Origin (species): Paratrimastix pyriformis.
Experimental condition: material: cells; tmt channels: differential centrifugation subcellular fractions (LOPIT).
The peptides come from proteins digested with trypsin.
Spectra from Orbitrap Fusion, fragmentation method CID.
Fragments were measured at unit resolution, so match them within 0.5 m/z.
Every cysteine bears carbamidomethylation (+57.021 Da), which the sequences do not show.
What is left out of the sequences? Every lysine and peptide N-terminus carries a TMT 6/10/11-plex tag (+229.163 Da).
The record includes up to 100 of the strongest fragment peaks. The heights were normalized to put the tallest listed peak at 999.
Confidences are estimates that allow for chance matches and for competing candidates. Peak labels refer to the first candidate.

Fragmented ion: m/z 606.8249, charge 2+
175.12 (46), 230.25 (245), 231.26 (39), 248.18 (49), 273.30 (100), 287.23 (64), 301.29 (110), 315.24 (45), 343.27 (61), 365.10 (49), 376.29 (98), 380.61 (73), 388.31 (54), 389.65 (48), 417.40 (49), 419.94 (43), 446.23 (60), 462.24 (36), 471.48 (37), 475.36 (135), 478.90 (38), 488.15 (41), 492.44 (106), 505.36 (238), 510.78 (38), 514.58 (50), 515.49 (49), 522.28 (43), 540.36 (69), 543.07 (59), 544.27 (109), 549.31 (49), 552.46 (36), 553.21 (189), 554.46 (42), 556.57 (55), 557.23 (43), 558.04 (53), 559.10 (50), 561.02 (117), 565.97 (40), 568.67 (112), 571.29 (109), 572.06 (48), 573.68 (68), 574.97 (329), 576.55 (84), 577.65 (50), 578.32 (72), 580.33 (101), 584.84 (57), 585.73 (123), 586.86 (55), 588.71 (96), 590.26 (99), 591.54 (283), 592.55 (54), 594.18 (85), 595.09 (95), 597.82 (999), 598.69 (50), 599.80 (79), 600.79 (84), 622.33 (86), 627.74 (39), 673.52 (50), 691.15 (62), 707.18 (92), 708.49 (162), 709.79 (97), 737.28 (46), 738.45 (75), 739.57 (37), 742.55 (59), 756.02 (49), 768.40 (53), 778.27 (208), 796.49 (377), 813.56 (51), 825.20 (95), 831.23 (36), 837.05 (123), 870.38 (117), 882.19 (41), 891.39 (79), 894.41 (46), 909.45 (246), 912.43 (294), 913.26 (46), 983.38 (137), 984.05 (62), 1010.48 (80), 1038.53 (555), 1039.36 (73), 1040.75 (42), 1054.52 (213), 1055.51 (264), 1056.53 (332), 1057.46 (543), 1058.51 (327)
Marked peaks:
597.82  parent-H2O++
1038.53  b8
796.49  b6
912.43  y8
591.54  y5
909.45  b7
475.36  b3
301.29  b1
273.30  a1
622.33  b4
738.45  y6
1039.36  b8 isotope
388.31  b2
592.55  y5 isotope
417.40  y3
175.12  y1
894.41  y8-H2O
913.26  y8 isotope
739.57  y6 isotope
Suggested sequence: ASSFSSIER, probability 0.99
Mods: only the fixed ones | Elemental formula: C49[13C]4H86N13[15N]O18 | Share of listed intensity explained: 32% | Cleavages seen: 7 of 8 | From protein: glucose-1-phosphate adenylyltransferase (PAPYR_8959, A0ABQ8U9J9) | Residues the ladder does not order: none